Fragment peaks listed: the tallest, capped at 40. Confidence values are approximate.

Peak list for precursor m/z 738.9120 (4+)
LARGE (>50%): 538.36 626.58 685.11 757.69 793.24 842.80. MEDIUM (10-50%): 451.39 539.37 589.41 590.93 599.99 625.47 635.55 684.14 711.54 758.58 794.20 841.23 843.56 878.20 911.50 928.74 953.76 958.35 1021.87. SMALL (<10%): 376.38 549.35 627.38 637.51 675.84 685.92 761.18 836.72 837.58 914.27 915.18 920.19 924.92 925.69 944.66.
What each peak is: y1 +K[iTRAQ8plex] 451.39, y2 +S 538.36, y3 +V 637.51, y5 +VT 837.58, y9^2 626.58, y10^2 +D 684.14, y11^2 +F 757.69, y12^2 +A 793.24, y13^2 +V 842.80, y14^2 +A 878.20, y15^2 +T 928.74, y17^2 +GE 1021.87, b1 +[iTRAQ8plex]-A 376.38, b6 911.50, b10^2 635.55, b11^2 +V 685.11, b15^2 924.92, b16^2 +G 953.76, b11-18^2 675.84, b16-18^2 944.66, b4 or b12-18^2 711.54
Putative peptide: [iTRAQ8plex]-AYTASLGETAVAFDFGPLVTVSK[iTRAQ8plex]
Estimated probability: 0.99
Mods: an iTRAQ 8-plex tag on the N-terminus and an iTRAQ 8-plex tag on K23
Molecular formula: C122[13C]14H214N30[15N]2O40
Intensity explained: 74%
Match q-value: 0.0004
Protein match: Nuclear pore complex protein Nup88 (Nup88, O08658)
Location: 231-253
Measured neutral mass: 2951.619 Da

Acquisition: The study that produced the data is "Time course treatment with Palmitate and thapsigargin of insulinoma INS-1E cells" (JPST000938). The material is from Rattus rattus. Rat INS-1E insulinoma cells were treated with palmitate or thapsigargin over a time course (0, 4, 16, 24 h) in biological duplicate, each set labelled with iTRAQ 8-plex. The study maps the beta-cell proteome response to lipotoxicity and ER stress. Recorded for this sample: material: INS-1E insulinoma cells; strain: INS-1E. Digested with trypsin. The peptide ions were fragmented by CID; the mass spectrometer was LTQ Orbitrap Velos. Fragments were measured at unit resolution, so match them within 0.5 m/z.